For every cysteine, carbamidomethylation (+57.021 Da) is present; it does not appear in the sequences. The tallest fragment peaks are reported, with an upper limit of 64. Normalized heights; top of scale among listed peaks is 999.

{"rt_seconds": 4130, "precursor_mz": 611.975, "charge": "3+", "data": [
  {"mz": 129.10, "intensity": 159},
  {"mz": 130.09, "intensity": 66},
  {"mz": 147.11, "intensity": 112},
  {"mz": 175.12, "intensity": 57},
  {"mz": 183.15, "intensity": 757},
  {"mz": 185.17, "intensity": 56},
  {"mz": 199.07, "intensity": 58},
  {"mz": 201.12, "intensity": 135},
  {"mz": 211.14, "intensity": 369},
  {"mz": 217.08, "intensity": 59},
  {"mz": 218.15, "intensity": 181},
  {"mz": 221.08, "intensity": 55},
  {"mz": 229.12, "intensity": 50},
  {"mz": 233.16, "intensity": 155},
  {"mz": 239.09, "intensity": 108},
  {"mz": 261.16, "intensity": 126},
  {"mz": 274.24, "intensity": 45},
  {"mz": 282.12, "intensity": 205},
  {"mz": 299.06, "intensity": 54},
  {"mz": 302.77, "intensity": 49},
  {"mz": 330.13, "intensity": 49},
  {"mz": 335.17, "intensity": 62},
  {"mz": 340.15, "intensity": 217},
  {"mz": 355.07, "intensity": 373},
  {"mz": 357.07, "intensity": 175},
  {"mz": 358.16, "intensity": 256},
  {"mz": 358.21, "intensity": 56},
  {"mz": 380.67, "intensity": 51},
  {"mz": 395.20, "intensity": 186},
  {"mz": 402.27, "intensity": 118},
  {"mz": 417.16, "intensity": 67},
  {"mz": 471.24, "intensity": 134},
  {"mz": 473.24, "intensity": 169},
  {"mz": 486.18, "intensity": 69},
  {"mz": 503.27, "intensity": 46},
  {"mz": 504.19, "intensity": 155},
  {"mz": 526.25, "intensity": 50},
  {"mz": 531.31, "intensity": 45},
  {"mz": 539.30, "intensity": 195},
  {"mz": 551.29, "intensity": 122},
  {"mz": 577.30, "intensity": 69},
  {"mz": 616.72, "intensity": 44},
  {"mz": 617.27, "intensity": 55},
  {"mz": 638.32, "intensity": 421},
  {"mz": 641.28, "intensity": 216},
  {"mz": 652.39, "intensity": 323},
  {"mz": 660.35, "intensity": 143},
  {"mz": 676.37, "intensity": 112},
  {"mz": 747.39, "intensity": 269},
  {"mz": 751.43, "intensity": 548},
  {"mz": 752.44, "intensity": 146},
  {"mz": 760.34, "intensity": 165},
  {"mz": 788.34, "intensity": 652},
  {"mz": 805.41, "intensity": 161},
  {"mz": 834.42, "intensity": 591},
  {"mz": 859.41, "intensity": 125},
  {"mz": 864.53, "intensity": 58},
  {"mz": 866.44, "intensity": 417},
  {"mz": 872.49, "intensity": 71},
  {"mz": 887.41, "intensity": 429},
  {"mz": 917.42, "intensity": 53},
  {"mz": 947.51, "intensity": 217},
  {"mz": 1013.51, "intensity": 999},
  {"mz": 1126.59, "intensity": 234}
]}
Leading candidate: SGHIMDFVISSEEAIAK
Assignment confidence: very high
Modifications: none; Formula: C80H128N20O27S; Backbone bonds with an ion: 13 of 16; Observed mass: 1832.903 Da; Order not shown by the fragments: S1-H3, A14-I15
Peak identities:
ion	m/z
y1+	147.11
y2+	218.15
y4+	402.27
y5+	531.31
y6+	660.35
y7+	747.39
y8+	834.42
y9+	947.51
b3+	282.12
b4+	395.20
b5+	526.25
b6+	641.28
b7+	788.34
b8+	887.41
y1-H2O+	129.10
y1-NH3+	130.09
y2-NH3+	201.12
a7+	760.34
a8+	859.41
internal-EEA	330.13
internal-SEEA	417.16

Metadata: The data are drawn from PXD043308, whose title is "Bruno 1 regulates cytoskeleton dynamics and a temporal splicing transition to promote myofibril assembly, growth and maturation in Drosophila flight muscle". The biological source of the sample is Drosophila melanogaster. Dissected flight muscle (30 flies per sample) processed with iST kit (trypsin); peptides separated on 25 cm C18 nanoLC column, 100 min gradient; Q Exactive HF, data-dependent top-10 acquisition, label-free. The sample: material: flight muscle. Enzyme used for proteolysis: trypsin. Note that the data were acquired on Q Exactive HF with HCD fragmentation.